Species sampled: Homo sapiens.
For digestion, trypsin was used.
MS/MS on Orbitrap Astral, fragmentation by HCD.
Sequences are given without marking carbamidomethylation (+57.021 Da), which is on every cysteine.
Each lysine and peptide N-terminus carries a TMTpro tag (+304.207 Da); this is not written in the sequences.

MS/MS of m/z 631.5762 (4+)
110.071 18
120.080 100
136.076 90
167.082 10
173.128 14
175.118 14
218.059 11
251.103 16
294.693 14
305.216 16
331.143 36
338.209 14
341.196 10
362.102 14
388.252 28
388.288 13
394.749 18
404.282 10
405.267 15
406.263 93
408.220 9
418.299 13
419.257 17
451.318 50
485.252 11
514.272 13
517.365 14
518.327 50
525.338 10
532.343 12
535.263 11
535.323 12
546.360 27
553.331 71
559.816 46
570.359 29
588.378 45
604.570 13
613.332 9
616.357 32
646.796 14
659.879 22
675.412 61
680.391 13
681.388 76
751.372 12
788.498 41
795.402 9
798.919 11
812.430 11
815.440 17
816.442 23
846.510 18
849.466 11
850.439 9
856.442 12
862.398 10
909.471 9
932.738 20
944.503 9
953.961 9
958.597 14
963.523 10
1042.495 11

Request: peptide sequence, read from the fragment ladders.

The precursor sits at m/z 631.5762 with charge 4+, so the neutral mass is 2522.276 Da.

y series, C-terminal residue first, counted from water plus a proton (19.018):
y1 451.318: +432.300 = K(+304.21)
y2 588.378: +137.060 = H
y3 675.412: +87.034 = S
y4 788.498: +113.086 = L/I
y6 958.597: +170.099 = tentatively A + V, or G + L/I, order unknown
Spacing between the final y ion and MH+: 1564.69 = an unread stretch

In the b series, reading runs from the N-terminus and begins at a proton (1.007):
b1 406.263: +405.256 = T with the terminal +304.21
b2 553.331: +147.068 = F
b3 681.388: +128.057 = Q
b4 812.430: +131.042 = M
b6 1042.495: +230.065 = a gap consistent with D + D

From b 1042.495, y 958.597 and the neutral mass: 523.20 = an unread stretch

These singly charged ions give only part of the sequence: TFQM<230.065><523.20><170.099>LSHK. Read L as L or I.

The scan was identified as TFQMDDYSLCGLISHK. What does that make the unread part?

230.065 = DD (calculated 230.054)
523.20 = YSLC(+57.02) (calculated 523.210)
170.099 = GL (calculated 170.106)
The peptide's calculated mass is 2522.279 Da.

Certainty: 99%
Annotation: 120.080 -> Imm-F, 406.263 -> b1, 136.076 -> Imm-Y, 681.388 -> b3, 553.331 -> b2, 675.412 -> y3, 451.318 -> y1, 559.816 -> y7^2, 588.378 -> y2, 788.498 -> y4, 331.143 -> int. LCG, 616.357 -> y8^2, 659.879 -> y9^2, 394.749 -> y4^2, 110.071 -> Imm-H, 251.103 -> int. YS, 305.216 -> intact tag, 362.102 -> int. MDD, 294.693 -> y2^2, 338.209 -> y3^2, 958.597 -> y6, 856.442 -> y12^2, 535.323 -> b2-H2O, 218.059 -> int. CG, 798.919 -> y11^2, 1042.495 -> b6, 812.430 -> b4, 525.338 -> a2, 795.402 -> b4-NH3